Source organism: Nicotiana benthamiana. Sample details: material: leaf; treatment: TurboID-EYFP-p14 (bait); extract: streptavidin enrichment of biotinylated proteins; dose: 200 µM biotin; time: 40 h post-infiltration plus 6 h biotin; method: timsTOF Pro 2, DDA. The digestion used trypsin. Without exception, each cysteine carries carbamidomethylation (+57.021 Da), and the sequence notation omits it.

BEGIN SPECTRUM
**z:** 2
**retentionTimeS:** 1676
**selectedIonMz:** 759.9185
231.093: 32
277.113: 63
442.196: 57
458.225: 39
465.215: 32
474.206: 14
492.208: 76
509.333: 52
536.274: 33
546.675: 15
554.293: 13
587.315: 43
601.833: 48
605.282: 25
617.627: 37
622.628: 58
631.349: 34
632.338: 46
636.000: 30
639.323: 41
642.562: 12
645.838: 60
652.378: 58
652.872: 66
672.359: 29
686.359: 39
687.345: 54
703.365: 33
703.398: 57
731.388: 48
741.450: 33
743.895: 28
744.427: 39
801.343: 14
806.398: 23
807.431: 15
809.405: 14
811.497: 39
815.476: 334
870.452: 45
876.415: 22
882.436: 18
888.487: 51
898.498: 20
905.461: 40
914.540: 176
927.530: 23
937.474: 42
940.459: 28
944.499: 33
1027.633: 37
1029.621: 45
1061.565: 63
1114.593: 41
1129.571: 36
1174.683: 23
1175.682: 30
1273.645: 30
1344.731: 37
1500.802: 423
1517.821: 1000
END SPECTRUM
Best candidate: NTEFIVALNKVDR
Certainty: 99%
Next best: none in contention
Chemical formula: C67H111N19O21 | Monoisotopic mass: 1517.8202 Da | Error: +1.5 ppm | Matched intensity: 25% | Measured neutral mass: 1517.822 Da | Order not shown by the fragments: N1-T2, N9-D12
Fragment matches: b4-H2O 474.206, b4 492.208, b5 605.282, y5 631.349, y11^2 652.378, b6-H2O 686.359, b6-NH3 687.345, y6 744.427, y7 815.476, b8 888.487, y8 914.540, y9 1027.633, y10 1174.683, y10 iso1 1175.682, b12 1344.731